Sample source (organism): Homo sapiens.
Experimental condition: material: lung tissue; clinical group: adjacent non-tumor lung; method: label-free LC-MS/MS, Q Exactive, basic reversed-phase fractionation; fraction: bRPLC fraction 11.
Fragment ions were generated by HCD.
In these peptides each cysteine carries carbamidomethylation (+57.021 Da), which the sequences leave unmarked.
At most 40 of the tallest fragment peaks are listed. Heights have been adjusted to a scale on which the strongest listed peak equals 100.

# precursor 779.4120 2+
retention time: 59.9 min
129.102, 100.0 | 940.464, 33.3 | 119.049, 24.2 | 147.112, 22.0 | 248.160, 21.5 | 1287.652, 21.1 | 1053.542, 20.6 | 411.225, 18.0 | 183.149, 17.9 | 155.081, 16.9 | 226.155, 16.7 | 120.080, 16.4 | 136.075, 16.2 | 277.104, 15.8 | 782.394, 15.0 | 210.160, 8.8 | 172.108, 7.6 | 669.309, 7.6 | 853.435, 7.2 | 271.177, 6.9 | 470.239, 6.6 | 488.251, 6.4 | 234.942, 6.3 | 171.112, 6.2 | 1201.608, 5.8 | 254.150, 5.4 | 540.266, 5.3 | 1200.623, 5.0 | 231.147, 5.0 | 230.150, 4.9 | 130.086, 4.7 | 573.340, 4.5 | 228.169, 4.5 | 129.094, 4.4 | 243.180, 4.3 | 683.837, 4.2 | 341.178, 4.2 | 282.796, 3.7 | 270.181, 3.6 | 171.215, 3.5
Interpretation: [Carbamyl]-KVSFLSALEEYTK
Certainty: high, 99%
Calculated mass: 1556.8086 Da
Error: +0.5 ppm
Share of listed intensity explained: 69%
Species: Homo sapiens
Neutral mass: 1556.809 Da
Order taken from the database: none
Annotated peaks: 120.080 [immonium F]; 129.102 [y1-H2O]; 130.086 [y1-NH3]; 136.075 [immonium Y]; 147.112 [y1]; 172.108 [b1]; 230.150 [y2-H2O]; 243.180 [a2]; 248.160 [y2]; 254.150 [b2-NH3]; 271.177 [b2]; 341.178 [b3-NH3]; 411.225 [y3]; 488.251 [b4-NH3]; 540.266 [y4]; 669.309 [y5]; 782.394 [y6]; 853.435 [y7]; 940.464 [y8]; 1053.542 [y9]; 1200.623 [y10]; 1287.652 [y11]